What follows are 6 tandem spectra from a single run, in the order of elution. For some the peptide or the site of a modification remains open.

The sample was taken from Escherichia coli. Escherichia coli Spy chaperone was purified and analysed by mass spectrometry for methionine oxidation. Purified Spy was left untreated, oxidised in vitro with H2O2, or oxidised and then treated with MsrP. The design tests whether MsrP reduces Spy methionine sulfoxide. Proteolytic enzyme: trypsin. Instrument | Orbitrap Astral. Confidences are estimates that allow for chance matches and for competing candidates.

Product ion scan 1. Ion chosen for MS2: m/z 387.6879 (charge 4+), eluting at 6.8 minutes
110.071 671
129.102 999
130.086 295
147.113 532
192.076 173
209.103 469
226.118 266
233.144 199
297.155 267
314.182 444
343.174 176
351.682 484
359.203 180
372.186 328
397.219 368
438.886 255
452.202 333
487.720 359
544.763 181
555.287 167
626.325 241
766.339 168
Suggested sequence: KANM[+15.9949]LAHM[+15.9949]ETQNK, probability 90%
Labelled peaks: 110.071 imm H, 129.102 y1-H2O, 130.086 y1-NH3, 147.113 y1, 209.103 internal AH, 297.155 b3-NH3, 314.182 b3, 372.186 y3-NH3, 397.219 b4-CH4SO, 452.202 y7^2, 487.720 y8^2, 766.339 y6

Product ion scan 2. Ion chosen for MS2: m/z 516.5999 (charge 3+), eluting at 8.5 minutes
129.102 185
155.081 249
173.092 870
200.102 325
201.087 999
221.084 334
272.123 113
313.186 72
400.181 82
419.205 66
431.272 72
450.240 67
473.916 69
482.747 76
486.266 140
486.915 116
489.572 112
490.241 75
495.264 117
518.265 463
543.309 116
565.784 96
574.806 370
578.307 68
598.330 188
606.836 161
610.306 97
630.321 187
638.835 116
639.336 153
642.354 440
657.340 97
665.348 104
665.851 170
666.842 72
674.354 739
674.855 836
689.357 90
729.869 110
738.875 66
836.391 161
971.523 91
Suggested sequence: AEAQIAKM[+15.9949]EEQRK, probability 99%
Labelled peaks: 129.102 y1-H2O, 173.092 a2, 200.102 internal AQ, 201.087 b2, 272.123 b3, 313.186 internal AQI, 400.181 b4, 431.272 y3, 482.747 y7^2, 486.266 y8-CH4SO^2, 495.264 precursor-CH4SO^3, 518.265 y8^2, 574.806 y9^2, 606.836 y10-CH4SO^2, 630.321 y10-NH3^2, 638.835 y10^2, 639.336 y10^2 13C, 642.354 y11-CH4SO^2, 665.348 y11-H2O^2, 665.851 y11-H2O^2 13C, 674.354 y11^2, 674.855 y11^2 13C, 689.357 y5, 729.869 y12-H2O^2, 738.875 y12^2, 836.391 y6, 971.523 y8-CH4SO

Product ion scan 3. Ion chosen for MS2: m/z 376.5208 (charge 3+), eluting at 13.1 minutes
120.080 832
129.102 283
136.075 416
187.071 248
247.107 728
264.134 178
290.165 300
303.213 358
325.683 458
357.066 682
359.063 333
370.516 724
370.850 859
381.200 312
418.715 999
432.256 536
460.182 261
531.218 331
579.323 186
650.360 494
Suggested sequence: QYGEAFEKR, probability 99%
Labelled peaks: 120.080 imm F, 136.075 imm Y, 187.071 internal GE, 264.134 a2, 290.165 y4^2, 303.213 y2, 325.683 y5^2, 370.516 precursor-H2O^3, 370.850 precursor-H2O^3 13C, 381.200 y6-H2O^2, 418.715 y7^2, 432.256 y3, 460.182 b4-H2O, 531.218 b5-H2O, 579.323 y4, 650.360 y5

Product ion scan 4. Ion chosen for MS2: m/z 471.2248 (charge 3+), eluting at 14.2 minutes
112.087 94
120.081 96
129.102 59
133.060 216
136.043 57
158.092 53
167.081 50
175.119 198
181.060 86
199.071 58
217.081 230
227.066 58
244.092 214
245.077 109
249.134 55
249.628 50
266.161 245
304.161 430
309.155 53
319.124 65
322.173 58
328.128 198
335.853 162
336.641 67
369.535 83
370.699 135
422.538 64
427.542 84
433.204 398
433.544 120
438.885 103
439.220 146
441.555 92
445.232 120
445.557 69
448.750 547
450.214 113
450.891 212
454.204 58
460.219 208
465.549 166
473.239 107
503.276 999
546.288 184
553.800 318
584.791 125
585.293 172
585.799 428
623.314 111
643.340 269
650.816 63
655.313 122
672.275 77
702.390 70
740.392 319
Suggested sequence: unknown

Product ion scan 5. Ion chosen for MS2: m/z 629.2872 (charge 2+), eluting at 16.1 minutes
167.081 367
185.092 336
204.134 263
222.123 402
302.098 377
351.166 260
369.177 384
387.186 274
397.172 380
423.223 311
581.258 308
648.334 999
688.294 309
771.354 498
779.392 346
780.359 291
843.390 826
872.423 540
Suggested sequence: EDGIYVTM[+15.9949]EGK, probability 90%
Labelled peaks: 204.134 y2, 302.098 b3, 397.172 b4-H2O, 581.258 y5, 779.392 y7-CH4SO, 843.390 y7

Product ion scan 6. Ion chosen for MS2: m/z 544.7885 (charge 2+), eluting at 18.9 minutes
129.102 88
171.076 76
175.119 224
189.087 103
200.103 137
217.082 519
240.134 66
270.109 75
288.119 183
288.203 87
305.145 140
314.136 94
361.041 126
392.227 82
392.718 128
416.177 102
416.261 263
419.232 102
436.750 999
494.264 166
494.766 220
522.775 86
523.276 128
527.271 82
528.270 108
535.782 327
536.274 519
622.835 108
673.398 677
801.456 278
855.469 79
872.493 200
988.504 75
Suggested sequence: DTANVATAAVR, probability 90%
Labelled peaks: 175.119 y1, 189.087 a2, 217.082 b2, 270.109 b3-H2O, 288.119 b3, 392.227 y8-H2O^2, 392.718 y8-NH3^2, 416.261 y4, 436.750 y9^2, 535.782 precursor-H2O^2, 536.274 precursor-NH3^2, 801.456 y8, 855.469 y9-NH3, 872.493 y9